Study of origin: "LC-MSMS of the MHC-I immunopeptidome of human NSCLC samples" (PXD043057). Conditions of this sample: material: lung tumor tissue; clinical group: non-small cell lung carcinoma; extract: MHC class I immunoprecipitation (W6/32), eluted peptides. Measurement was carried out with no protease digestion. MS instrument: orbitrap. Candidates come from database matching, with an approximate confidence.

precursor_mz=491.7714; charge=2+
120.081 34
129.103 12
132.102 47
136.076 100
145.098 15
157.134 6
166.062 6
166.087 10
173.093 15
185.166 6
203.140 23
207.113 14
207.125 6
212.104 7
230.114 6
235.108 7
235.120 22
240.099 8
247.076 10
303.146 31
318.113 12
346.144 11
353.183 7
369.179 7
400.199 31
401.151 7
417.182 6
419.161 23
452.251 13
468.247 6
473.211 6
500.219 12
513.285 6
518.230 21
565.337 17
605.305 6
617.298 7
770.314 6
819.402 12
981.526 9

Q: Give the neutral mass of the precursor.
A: (m/z − 1.00728) × 2 = 981.528 Da.

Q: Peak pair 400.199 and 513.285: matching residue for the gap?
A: Subtraction gives 113.086, which matches the residue mass of leucine or isoleucine (L/I) (113.084).

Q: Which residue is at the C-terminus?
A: Phenylalanine, written F.

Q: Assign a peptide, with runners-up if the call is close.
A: QELVLPHF
Estimated confidence: confident

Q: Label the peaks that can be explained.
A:
- immonium F, 120.081
- y3, 400.199
- y2, 303.146
- b5-H2O, 565.337
- b4-H2O, 452.251
- y1, 166.087
- b2-H2O, 240.099
- b3-H2O, 353.183
- a2, 230.114
- y4, 513.285

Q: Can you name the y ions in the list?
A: y1, y2, y3 and y4.

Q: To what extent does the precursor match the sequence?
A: m/z calculated: 491.7715. Resulting error: -0.1 ppm.